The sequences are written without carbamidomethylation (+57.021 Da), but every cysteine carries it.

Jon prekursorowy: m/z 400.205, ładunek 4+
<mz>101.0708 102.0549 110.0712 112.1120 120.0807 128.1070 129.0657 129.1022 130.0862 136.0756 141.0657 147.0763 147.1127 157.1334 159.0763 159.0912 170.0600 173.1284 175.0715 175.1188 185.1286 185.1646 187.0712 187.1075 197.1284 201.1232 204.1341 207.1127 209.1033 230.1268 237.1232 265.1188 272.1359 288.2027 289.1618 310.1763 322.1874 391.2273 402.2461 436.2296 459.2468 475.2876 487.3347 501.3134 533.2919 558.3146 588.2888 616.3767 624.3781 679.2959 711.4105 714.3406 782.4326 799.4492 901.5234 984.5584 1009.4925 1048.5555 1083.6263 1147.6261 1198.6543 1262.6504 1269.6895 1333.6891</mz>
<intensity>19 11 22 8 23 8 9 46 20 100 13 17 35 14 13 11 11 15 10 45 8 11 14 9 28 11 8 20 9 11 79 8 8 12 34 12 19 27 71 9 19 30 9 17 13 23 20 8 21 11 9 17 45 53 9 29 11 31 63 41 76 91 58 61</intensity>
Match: TYADVM(+15.99)REEALKR (very high, 99%)
Molecular formula: C67H112N20O23S
Monoisotopic mass: 1596.7930 Da
Bond coverage: 8 of 12
Observed mass: 1596.791 Da
Order taken from the database: T1-Y2, R7-E8, A10-K12
Assigned peaks: 102.0549 immonium E | 136.0756 immonium Y | 175.1188 y1 | 237.1232 a2 | 265.1188 b2 | 487.3347 y4 | 616.3767 y5 | 901.5234 y7 | 984.5584 y8-CH4SO | 1048.5555 y8 | 1083.6263 y9-CH4SO | 1147.6261 y9 | 1198.6543 y10-CH4SO | 1262.6504 y10 | 1269.6895 y11-CH4SO | 1333.6891 y11

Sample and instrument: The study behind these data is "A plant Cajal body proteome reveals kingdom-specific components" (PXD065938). Sample origin: Nicotiana benthamiana. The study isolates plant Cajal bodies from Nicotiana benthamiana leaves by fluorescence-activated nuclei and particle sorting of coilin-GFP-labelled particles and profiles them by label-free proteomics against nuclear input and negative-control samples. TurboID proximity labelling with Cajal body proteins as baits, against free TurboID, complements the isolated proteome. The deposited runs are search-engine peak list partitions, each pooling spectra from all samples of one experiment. Recorded for this sample: material: leaf nuclear fractions and isolated Cajal bodies; extract: fluorescence-activated sorted nuclei and particles, crosslink reversed; method: label-free, Orbitrap Exploris 480, top20 HCD; pooled peak list. Digestion enzyme: trypsin. Where isotope peaks gave a fragment's charge, it was converted to its singly charged m/z.